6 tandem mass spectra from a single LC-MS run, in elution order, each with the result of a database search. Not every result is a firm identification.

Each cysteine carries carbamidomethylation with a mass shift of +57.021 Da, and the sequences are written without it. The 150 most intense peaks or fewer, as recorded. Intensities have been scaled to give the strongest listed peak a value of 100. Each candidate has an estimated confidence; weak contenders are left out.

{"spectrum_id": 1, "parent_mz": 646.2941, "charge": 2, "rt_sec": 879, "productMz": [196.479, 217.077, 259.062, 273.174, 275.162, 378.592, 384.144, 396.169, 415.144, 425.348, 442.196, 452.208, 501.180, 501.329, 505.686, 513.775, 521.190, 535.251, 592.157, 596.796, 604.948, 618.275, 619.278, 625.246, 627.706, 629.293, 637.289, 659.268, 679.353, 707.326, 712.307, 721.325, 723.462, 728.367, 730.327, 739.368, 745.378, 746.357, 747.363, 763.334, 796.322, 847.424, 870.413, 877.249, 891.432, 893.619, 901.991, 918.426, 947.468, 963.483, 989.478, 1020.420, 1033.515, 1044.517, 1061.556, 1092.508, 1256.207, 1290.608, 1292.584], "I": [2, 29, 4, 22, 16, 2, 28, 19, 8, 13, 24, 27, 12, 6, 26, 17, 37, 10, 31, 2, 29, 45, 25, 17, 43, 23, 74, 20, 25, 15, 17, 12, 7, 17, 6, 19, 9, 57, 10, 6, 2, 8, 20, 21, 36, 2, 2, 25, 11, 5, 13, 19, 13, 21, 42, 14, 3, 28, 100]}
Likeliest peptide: EESSLQSCVPR (confidence 25%)
Assignments:
- 746.36: y6
- 1033.52: y9
- 1020.42: b9
- 415.14: b4-H2O
- 637.29: prec-H2O++
- 747.36: y6 isotope

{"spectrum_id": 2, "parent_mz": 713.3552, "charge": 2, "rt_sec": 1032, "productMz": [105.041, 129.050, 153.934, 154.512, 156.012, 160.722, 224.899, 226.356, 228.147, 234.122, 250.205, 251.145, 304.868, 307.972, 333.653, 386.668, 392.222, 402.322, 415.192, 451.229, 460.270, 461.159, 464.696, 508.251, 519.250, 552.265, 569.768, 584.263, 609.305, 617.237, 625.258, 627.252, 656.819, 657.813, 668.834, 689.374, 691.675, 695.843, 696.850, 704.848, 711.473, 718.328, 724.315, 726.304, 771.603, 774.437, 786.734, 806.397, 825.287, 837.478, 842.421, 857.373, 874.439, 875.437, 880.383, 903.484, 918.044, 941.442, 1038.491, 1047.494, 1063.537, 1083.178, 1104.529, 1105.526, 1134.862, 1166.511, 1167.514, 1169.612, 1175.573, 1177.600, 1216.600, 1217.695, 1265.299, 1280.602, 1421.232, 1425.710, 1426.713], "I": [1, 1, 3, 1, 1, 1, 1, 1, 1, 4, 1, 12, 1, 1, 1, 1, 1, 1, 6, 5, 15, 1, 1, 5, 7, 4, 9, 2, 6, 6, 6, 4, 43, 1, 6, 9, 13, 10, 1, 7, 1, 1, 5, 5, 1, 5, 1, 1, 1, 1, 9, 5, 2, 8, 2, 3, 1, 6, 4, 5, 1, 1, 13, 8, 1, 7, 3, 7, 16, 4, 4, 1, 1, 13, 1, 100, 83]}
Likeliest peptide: LHAETADVEAEIK (confidence 98%)
PTMs: none
Monoisotopic mass: 1424.7147 Da
Source protein: Structural maintenance of chromosomes protein (PDIGIT_LOCUS11896, A0A9W4UQ56)
Species: Periconia digitata
Assignments:
- 460.27: y4
- 874.44: y8
- 1104.53: y10
- 1175.57: y11
- 656.82: y12++
- 251.15: b2
- 451.23: b4
- 552.27: b5
- 519.25: b10++
- 1166.51: b11
- 704.85: prec-NH3++
- 1425.71: prec
- 1105.53: y10 isotope
- 1167.51: b11 isotope
- 1426.71: prec isotope

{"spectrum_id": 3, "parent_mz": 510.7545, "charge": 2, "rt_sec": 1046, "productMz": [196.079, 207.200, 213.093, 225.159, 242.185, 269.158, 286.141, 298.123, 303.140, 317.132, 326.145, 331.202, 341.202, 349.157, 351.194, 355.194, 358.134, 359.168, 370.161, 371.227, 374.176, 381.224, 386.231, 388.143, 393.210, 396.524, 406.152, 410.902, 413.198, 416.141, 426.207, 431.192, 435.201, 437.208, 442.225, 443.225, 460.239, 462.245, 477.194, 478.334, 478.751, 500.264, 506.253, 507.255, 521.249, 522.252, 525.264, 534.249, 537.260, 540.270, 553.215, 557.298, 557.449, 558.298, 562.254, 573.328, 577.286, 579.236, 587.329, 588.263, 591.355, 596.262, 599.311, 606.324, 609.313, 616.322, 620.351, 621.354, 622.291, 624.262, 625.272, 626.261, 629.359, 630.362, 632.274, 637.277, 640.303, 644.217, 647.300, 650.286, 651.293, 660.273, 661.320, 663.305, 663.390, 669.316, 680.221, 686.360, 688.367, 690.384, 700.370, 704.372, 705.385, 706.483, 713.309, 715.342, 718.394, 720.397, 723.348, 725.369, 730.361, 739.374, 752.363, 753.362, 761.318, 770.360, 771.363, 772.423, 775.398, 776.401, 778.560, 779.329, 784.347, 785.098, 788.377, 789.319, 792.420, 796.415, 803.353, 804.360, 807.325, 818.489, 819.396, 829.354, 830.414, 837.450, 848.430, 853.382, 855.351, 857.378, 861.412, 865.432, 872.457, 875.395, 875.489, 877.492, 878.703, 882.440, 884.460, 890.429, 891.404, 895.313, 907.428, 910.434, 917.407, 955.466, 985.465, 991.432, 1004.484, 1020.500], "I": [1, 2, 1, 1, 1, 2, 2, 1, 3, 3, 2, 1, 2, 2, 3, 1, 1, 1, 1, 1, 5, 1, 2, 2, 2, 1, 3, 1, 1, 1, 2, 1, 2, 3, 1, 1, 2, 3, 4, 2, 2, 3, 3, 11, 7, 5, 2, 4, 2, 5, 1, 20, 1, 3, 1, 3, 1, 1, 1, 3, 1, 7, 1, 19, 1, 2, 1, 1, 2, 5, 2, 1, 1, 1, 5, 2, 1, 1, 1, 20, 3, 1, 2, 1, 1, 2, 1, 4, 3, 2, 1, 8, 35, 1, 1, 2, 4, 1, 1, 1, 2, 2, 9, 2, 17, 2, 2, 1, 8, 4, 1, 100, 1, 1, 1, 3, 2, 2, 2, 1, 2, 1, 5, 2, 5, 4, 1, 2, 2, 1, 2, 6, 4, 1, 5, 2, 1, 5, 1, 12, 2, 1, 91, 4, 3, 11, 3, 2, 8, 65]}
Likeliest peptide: no reliable match

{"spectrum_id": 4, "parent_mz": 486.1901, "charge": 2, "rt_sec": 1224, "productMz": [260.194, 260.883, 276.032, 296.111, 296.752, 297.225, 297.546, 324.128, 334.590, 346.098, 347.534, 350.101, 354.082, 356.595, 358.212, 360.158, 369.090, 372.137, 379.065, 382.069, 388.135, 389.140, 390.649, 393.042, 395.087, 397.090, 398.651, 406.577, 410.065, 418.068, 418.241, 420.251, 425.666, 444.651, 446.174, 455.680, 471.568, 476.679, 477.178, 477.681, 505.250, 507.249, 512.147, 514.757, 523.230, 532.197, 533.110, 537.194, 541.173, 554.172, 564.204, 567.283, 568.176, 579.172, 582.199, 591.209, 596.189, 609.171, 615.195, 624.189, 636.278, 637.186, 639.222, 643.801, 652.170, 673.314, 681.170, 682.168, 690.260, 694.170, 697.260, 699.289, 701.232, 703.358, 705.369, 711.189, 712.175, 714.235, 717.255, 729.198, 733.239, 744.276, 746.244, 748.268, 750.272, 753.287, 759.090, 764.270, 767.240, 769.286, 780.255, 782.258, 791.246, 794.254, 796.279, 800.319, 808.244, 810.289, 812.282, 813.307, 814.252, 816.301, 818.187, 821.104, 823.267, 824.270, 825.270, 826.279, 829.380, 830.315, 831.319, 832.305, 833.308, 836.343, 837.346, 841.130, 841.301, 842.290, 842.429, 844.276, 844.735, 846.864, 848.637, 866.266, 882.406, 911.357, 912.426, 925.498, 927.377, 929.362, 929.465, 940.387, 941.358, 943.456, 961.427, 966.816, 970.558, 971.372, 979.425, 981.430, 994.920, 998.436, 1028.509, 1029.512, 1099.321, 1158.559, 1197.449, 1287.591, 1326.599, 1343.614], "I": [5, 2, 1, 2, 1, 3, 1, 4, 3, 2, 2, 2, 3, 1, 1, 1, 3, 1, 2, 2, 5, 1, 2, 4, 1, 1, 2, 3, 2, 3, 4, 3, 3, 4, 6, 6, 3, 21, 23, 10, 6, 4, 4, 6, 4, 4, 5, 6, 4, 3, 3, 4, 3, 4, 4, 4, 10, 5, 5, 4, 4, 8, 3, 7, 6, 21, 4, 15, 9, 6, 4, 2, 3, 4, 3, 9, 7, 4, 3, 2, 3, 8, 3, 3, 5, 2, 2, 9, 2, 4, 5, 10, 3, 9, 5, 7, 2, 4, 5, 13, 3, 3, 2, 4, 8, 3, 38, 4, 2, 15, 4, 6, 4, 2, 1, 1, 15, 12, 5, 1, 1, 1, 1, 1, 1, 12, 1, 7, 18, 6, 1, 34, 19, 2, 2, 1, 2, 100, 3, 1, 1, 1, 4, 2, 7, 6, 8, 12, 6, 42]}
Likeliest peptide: unidentified

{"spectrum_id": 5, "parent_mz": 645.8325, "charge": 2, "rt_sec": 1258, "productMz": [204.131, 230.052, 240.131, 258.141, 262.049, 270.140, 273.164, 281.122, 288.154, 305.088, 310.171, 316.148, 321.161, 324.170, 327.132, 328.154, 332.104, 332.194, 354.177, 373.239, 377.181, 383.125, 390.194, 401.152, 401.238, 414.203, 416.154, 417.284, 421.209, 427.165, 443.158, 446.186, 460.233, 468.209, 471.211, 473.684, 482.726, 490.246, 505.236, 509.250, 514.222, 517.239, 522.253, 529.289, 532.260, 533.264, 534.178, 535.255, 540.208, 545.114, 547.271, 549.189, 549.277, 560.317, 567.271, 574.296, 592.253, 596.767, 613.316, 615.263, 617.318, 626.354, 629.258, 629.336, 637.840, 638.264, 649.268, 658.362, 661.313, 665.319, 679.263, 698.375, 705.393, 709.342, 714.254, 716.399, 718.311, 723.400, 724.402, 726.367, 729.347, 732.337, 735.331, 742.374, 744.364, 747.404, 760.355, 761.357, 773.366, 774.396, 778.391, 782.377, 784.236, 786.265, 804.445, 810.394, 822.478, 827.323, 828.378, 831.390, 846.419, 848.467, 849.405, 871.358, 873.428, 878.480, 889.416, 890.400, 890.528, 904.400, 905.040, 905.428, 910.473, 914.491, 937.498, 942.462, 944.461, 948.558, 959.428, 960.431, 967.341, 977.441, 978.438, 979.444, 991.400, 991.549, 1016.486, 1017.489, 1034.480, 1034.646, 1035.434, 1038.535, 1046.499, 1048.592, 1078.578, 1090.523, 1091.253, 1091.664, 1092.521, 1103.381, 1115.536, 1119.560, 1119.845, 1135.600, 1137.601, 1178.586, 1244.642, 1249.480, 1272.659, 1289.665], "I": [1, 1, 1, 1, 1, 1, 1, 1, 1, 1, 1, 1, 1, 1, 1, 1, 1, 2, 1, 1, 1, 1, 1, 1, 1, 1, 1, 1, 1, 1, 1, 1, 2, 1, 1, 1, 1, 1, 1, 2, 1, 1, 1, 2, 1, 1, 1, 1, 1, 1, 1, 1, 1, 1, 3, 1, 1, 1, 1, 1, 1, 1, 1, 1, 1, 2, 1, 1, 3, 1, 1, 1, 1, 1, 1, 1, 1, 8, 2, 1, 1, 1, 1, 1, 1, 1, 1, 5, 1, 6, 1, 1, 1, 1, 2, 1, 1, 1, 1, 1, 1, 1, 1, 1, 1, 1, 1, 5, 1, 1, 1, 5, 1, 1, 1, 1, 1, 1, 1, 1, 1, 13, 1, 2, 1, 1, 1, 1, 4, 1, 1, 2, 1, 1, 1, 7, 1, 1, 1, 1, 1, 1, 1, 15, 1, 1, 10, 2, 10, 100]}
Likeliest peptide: SLLSEDVSEPSK (confidence 80%)
Assignments:
- 460.23: y4
- 547.27: y5
- 761.36: y7
- 890.40: y8
- 977.44: y9
- 1090.52: y10
- 401.24: b4
- 744.36: b7
- 831.39: b8
- 959.43: y9-H2O
- 726.37: b7-H2O
- 373.24: a4
- 960.43: y9-H2O isotope
- 978.44: y9 isotope

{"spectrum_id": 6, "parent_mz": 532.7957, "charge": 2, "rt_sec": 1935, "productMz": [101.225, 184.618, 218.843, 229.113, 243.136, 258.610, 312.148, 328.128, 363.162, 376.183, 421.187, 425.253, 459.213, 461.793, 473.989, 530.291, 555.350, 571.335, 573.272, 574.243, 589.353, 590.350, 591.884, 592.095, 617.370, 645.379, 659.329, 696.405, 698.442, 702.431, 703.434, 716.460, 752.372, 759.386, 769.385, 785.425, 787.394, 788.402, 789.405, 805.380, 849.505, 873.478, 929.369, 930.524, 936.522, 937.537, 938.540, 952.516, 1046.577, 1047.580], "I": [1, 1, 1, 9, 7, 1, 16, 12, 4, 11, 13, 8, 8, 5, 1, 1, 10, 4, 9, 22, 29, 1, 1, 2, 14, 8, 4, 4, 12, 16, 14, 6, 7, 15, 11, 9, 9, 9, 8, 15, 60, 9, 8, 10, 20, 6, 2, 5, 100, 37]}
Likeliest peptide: QSFIDLTIK (confidence 80%)
Assignments:
- 589.35: y5
- 702.43: y6
- 849.51: y7
- 425.25: y7++
- 936.52: y8
- 363.16: b3
- 571.34: y5-H2O
- 459.21: b4-NH3
- 573.27: b5-H2O
- 574.24: b5-NH3
- 787.39: b7-H2O
- 376.18: FID internal
- 703.43: y6 isotope
- 788.40: b7-H2O isotope
- 789.41: b7-H2O 2nd isotope

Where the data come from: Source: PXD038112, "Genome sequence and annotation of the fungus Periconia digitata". The material is from Periconia digitata. Recorded for this sample: strain: Y3 (CNCM I-4278); material: mycelium. Peptides were produced with trypsin as the protease. Mass spectrometer used: timsTOF Pro.